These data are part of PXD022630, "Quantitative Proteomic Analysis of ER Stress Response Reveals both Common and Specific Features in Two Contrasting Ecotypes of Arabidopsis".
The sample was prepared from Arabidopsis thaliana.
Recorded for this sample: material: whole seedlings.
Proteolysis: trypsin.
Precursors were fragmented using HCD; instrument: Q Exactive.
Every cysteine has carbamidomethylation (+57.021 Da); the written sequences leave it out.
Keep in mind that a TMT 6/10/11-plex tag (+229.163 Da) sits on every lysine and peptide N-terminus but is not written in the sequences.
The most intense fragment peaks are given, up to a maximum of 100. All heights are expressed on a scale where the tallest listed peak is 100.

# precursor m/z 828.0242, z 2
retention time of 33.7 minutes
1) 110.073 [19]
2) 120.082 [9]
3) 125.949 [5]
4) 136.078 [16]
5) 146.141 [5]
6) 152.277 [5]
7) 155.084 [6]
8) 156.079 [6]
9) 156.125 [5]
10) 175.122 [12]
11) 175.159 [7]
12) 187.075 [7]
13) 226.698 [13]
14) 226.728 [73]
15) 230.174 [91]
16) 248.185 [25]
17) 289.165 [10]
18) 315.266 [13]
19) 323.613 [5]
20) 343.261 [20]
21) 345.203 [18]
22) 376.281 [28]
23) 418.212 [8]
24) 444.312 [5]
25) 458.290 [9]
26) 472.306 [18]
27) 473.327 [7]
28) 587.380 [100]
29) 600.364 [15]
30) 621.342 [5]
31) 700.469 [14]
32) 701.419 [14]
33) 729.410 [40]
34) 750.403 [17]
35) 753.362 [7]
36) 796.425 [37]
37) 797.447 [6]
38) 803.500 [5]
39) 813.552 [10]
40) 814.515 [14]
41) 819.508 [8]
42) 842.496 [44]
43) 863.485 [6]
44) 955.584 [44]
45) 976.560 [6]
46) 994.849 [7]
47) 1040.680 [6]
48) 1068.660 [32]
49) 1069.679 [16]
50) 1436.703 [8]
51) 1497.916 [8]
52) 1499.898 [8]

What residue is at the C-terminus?
K, lysine.

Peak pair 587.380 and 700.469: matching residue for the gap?
The interval measures 113.089 and matches leucine or isoleucine (L/I), residue mass 113.084.

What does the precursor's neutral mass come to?
Take the m/z, subtract 1.00728, multiply what remains by 2, and you get 1654.034 Da.

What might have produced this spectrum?
LEQEILLPNK - 0.99

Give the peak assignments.
376.281 = y1 | 587.380 = y3 | 700.469 = y4 | 813.552 = y5 | 343.261 = b1 | 472.306 = b2 | 600.364 = b3 | 729.410 = b4 | 842.496 = b5 | 955.584 = b6 | 1068.660 = b7 | 315.266 = a1 | 444.312 = a2 | 701.419 = a4 | 1040.680 = a7 | 819.508 = prec-NH3++ | 230.174 = whole tag | 1069.679 = b7 M+1